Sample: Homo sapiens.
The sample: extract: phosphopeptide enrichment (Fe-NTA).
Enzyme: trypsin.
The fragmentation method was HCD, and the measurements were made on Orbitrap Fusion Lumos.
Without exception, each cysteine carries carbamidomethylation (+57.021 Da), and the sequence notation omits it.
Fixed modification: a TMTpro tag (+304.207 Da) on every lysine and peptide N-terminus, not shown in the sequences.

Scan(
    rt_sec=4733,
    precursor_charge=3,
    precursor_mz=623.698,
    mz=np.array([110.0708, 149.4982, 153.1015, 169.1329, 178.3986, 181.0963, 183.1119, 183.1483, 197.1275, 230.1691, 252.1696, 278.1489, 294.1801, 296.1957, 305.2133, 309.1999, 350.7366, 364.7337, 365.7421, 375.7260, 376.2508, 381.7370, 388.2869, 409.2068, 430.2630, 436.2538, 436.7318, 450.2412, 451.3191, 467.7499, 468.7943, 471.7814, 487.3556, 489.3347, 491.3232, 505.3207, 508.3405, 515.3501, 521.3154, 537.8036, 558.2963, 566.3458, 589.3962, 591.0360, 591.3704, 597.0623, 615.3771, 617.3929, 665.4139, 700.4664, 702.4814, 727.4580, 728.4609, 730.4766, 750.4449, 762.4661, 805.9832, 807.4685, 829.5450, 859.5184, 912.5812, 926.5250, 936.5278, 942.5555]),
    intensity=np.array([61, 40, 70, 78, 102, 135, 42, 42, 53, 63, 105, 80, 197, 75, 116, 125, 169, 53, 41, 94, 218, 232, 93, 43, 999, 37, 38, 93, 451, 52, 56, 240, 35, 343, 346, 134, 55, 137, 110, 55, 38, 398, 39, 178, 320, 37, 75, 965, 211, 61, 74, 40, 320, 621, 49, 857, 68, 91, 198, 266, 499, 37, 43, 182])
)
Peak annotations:
451.3191: y1 +K
566.3458: y2 +D
665.4139: y3 +V
762.4661: y4 +P
381.7370: y4++
859.5184: y5 +P
430.2630: y5++
376.2508: b1 +A
489.3347: b2 +I
617.3929: b3 +Q
730.4766: b4 +I
829.5450: b5 +V
942.5555: y6-H3PO4
471.7814: y6-H3PO4++
521.3154: y7-H3PO4++
912.5812: b6-H3PO4
589.3962: a3
702.4814: a4
591.0360: parent-H3PO4+++
169.1329: PV-CO internal
197.1275: PV internal
294.1801: PPV internal
409.2068: PPVD internal
305.2133: cleaved tag
591.3704: parent-H3PO4+++ M+1
Putative peptide: AIQIVT[Phospho]PPVDK, probability 0.99
Modifications: phosphorylation on T6
Bond coverage: 10 of 10
From protein: Caspase-10 (CASP10, Q92851)
Protein positions: 193-203
Species: Homo sapiens
Observed mass: 1868.072 Da
Order not fixed by the main ion series: none